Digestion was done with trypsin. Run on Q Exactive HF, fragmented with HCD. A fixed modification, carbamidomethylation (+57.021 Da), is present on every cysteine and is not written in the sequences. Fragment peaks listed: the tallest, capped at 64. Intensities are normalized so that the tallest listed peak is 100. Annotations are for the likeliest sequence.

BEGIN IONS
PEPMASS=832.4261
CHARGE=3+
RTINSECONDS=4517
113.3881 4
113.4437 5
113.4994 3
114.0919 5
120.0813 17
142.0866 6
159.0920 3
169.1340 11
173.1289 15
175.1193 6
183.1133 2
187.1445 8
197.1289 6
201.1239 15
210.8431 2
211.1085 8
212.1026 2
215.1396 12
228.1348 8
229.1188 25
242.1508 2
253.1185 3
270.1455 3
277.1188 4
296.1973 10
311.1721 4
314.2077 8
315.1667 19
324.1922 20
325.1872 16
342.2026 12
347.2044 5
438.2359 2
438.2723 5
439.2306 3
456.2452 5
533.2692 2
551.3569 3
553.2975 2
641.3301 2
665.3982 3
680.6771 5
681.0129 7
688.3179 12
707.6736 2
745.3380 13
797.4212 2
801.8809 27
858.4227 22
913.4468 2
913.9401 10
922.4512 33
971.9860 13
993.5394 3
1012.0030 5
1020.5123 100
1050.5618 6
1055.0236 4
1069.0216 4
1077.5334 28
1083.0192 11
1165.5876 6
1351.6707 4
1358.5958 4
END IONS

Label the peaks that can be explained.
175.1193 -> y1 | 347.2044 -> y3 | 533.2692 -> y5 | 688.3179 -> y12^2+ | 745.3380 -> y13^2+ | 801.8809 -> y14^2+ | 858.4227 -> y15^2+ | 922.4512 -> y16^2+ | 971.9860 -> y17^2+ | 1020.5123 -> y18^2+ | 1077.5334 -> y19^2+ | 142.0866 -> b1 | 229.1188 -> b2 | 342.2026 -> b3 | 456.2452 -> b4 | 553.2975 -> b5 | 1358.5958 -> y12-NH3 | 913.4468 -> y16-H2O^2+ | 913.9401 -> y16-NH3^2+ | 1012.0030 -> y18-NH3^2+ | 1069.0216 -> y19-NH3^2+ | 211.1085 -> b2-H2O | 324.1922 -> b3-H2O | 438.2359 -> b4-H2O | 114.0919 -> a1 | 201.1239 -> a2 | 314.2077 -> a3 | 169.1340 -> int PV-CO | 197.1289 -> int PV | 212.1026 -> int NP | 228.1348 -> int LN | 242.1508 -> int QI | 311.1721 -> int NPV | 315.1667 -> int SLN | 325.1872 -> int LNP | 438.2723 -> int PVQI | 439.2306 -> int NPVQ | 551.3569 -> int PVQIL | 665.3982 -> int PVQILN

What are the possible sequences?
1. [Acetyl]-VSLNPVQILNPMAEEERGETAR (very strong)

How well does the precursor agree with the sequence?
From the calculated m/z, 832.4235, an error of +3.2 ppm follows.

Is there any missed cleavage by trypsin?
The chain stayed uncut after R17, which makes 1.